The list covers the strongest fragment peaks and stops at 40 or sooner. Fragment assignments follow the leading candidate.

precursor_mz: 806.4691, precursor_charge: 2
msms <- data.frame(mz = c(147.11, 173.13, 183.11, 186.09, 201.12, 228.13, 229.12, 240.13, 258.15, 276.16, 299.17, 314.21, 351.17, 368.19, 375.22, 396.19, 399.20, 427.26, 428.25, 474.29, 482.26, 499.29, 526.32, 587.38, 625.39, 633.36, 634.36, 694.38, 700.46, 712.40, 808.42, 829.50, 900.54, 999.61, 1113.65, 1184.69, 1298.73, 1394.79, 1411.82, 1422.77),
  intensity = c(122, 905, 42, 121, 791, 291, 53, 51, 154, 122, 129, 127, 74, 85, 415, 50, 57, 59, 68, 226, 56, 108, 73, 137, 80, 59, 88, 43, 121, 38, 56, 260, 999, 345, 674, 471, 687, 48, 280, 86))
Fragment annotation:
* 147.11 = y1
* 173.13 = a2
* 183.11 = b2-H2O
* 186.09 = NA internal
* 201.12 = b2
* 228.13 = LN internal
* 229.12 = VE internal
* 258.15 = y2-H2O
* 276.16 = y2
* 299.17 = LNA internal
* 314.21 = b3
* 375.22 = y3
* 399.20 = NANV internal
* 427.26 = AELL internal
* 428.25 = b4
* 474.29 = y4
* 482.26 = b5-NH3
* 499.29 = b5
* 587.38 = y5
* 700.46 = y6
* 712.40 = b7
* 829.50 = y7
* 900.54 = y8
* 999.61 = y9
* 1113.65 = y10
* 1184.69 = y11
* 1298.73 = y12
* 1394.79 = y13-NH3
* 1411.82 = y13
Candidates:
1) SILNANVAELLVVEK | very high, 99%
Elemental formula: C72H126N18O23
Theoretical neutral mass: 1610.9243 Da
Precursor mass error: -0.4 ppm
Matched intensity: 91%
Cleavages seen: 13 of 14
Protein match: Dimethyladenosine transferase 1, mitochondrial (Tfb1m, Q8JZM0)
Position in protein: 72-86
Stretches of unproven order: S1-I2

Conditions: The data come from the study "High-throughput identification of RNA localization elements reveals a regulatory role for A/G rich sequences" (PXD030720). The sample under study is from Mus musculus. Conditions of this sample: material: RNA pull-down eluate from differentiated neuronal cell lysate; extract: desthiobiotinylated RNA affinity purification. The digestion used trypsin. Recorded on Q Exactive HF. Multiply charged fragments may be listed at their singly charged m/z, since the data were charge-deconvoluted.